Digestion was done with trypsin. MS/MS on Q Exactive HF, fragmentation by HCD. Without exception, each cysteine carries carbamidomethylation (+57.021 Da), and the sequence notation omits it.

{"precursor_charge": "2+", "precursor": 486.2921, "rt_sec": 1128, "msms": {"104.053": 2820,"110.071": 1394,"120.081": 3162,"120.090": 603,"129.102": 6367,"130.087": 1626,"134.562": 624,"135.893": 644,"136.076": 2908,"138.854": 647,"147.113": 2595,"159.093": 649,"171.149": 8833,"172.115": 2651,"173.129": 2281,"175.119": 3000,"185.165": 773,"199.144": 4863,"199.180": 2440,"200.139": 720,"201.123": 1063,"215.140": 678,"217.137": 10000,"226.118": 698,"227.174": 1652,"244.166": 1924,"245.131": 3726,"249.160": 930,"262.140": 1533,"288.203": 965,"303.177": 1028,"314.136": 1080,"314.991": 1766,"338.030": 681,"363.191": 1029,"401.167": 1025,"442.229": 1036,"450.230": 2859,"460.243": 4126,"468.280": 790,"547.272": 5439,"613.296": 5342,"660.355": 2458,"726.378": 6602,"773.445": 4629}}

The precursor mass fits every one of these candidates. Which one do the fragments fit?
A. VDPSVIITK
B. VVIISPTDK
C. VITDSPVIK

VVIISPTDK, labeled B. A count of matched b and y ions gives 1 for A, 8 for B and 1 for C.

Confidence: near certain, 99%
Explained peaks:
147.11 y1
262.14 y2
363.19 y3
460.24 y4
547.27 y5
660.36 y6
773.45 y7
199.14 b2
129.10 y1-H2O
130.09 y1-NH3
442.23 y4-H2O
171.15 a2
314.14 int. PTD
401.17 int. SPTD